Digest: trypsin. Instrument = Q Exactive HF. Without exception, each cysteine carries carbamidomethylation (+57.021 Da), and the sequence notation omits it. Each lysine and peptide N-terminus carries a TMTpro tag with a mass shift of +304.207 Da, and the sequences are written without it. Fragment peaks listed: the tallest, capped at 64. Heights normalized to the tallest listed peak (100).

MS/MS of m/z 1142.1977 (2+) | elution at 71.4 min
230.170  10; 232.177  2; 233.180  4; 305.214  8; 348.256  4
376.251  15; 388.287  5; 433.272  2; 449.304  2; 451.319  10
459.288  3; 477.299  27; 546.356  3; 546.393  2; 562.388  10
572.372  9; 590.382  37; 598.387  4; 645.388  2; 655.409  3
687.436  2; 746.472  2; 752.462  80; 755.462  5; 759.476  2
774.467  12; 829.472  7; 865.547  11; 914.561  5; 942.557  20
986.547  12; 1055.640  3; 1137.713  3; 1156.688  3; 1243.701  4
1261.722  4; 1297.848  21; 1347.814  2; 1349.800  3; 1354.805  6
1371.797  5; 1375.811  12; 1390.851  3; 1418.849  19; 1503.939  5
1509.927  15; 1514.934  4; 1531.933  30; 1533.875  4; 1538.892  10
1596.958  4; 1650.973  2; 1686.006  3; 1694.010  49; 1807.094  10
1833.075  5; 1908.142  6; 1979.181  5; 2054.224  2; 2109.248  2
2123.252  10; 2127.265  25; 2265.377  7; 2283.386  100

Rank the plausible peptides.
ATLPSPDKLPGFK
Estimated probability: 0.99

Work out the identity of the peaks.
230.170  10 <none>; 232.177  2 <none>; 233.180  4 <none>; 305.214  8 <intact tag>; 348.256  4 <a1>
376.251  15 <b1>; 388.287  5 <none>; 433.272  2 <none>; 449.304  2 <a2>; 451.319  10 <y1>
459.288  3 <b2-H2O>; 477.299  27 <b2>; 546.356  3 <none>; 546.393  2 <internal KL>; 562.388  10 <a3>
572.372  9 <b3-H2O>; 590.382  37 <b3>; 598.387  4 <y2>; 645.388  2 <internal PDK>; 655.409  3 <y3>
687.436  2 <b4>; 746.472  2 <a5>; 752.462  80 <y4>; 755.462  5 <y8++>; 759.476  2 <none>
774.467  12 <b5>; 829.472  7 <internal PSPDK>; 865.547  11 <y5>; 914.561  5 <none>; 942.557  20 <internal PSPDKL>
986.547  12 <b7>; 1055.640  3 <none>; 1137.713  3 <none>; 1156.688  3 <none>; 1243.701  4 <none>
1261.722  4 <none>; 1297.848  21 <y6>; 1347.814  2 <none>; 1349.800  3 <none>; 1354.805  6 <none>
1371.797  5 <none>; 1375.811  12 <none>; 1390.851  3 <a8>; 1418.849  19 <b8>; 1503.939  5 <a9>
1509.927  15 <y8>; 1514.934  4 <none>; 1531.933  30 <b9>; 1533.875  4 <none>; 1538.892  10 <none>
1596.958  4 <y9>; 1650.973  2 <none>; 1686.006  3 <b11>; 1694.010  49 <y10>; 1807.094  10 <y11>
1833.075  5 <b12>; 1908.142  6 <y12>; 1979.181  5 <none>; 2054.224  2 <none>; 2109.248  2 <none>
2123.252  10 <none>; 2127.265  25 <none>; 2265.377  7 <none>; 2283.386  100 <precursor>

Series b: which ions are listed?
b1, b2, b3, b4, b5, b7, b8, b9, b11 and b12.

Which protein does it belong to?
Ubiquitin-like modifier-activating enzyme 1 (Uba1, Q5U300), residues 831 to 843.

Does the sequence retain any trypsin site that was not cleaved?
Yes, 1: after K8.